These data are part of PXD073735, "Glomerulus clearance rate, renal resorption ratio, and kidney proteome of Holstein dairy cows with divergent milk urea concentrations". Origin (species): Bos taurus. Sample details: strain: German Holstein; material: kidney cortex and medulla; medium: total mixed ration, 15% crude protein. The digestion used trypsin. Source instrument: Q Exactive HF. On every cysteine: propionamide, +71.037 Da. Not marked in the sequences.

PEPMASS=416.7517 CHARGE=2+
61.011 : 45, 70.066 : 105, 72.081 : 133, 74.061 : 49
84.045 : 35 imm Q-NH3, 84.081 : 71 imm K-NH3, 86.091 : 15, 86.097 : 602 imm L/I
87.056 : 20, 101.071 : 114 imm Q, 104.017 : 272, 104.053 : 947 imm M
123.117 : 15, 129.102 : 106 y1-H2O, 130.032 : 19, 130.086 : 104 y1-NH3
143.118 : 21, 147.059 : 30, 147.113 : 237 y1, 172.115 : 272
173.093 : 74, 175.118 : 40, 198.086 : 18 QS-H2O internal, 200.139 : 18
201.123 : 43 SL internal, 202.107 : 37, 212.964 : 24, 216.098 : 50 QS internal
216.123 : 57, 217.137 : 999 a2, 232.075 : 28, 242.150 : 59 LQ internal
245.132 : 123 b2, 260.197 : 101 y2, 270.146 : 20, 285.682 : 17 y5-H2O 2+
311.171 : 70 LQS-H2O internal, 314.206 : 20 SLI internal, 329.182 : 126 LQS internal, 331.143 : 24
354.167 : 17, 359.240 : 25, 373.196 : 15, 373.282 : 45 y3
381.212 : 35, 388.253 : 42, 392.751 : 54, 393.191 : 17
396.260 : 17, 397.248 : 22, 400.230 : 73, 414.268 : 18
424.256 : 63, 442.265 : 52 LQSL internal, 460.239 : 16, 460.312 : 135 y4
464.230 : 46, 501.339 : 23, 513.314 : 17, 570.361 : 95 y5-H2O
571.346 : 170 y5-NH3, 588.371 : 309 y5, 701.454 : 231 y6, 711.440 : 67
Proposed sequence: MLQSLIK
Posterior probability: 0.99
Not ruled out: nothing close
Chemical formula: C37H69N9O10S; Share of listed intensity explained: 72%; Bonds covered: 6 of 6; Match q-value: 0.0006